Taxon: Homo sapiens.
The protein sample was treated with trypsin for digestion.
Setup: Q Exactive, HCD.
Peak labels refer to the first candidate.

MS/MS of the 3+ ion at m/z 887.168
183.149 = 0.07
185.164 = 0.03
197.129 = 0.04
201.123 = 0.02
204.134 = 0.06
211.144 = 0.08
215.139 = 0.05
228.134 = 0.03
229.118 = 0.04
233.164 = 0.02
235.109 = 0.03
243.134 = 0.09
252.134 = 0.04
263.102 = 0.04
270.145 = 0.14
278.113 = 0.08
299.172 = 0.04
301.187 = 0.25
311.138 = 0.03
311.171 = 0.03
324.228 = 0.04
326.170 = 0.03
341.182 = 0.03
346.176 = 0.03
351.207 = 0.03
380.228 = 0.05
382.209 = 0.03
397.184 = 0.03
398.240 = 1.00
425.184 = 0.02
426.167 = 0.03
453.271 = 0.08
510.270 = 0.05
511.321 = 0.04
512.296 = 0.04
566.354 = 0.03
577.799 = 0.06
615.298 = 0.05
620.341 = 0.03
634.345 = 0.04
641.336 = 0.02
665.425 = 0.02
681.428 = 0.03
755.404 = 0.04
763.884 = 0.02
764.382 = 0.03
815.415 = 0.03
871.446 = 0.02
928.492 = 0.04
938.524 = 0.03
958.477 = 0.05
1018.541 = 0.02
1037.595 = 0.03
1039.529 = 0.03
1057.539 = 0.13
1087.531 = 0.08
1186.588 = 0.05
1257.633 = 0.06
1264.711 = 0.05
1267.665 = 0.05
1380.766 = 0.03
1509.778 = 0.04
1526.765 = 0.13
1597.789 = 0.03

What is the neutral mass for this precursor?
2658.482 Da, which is the difference m/z − 1.00728 multiplied by 3.

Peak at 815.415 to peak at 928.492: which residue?
The interval measures 113.077 and matches leucine or isoleucine (L/I), residue mass 113.084.

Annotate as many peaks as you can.
204.134 is y2 +GK; 301.187 is y3 +P; 398.240 is y4 +P; 511.321 is y5 +I; 681.428 is y7 +GI; 938.524 is y9 +EQ; 1037.595 is y10 +V; 215.139 is b2 +LT; 815.415 is b7; 928.492 is b8 +L; 1057.539 is b9 +E; 577.799 is b10 2+ +P; 1267.665 is b11 +L; 634.345 is b11 2+; 1380.766 is b12 +L; 1509.778 is b13 +E; 755.404 is b13 2+; 1018.541 is b18 2+; 380.228 is y4-H2O; 1264.711 is y23-H2O 2+; 197.129 is b2-H2O; 326.170 is b3-H2O; 1039.529 is b9-H2O; 183.149 is int. PL-CO; 201.123 is int. EV-CO; 211.144 is int. PL; 229.118 is int. EV; 243.134 is int. EL; 252.134 is int. PPG; 299.172 is int. QGI; 324.228 is int. PLL; 453.271 is int. LEPL; 566.354 is int. PLLEL; 665.425 is int. PLLELV

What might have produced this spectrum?
LTEVKDELEPLLELVEQGIIPPGK
Assignment confidence: very strong, 99%

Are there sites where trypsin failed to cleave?
Number missed: 1, directly after K5.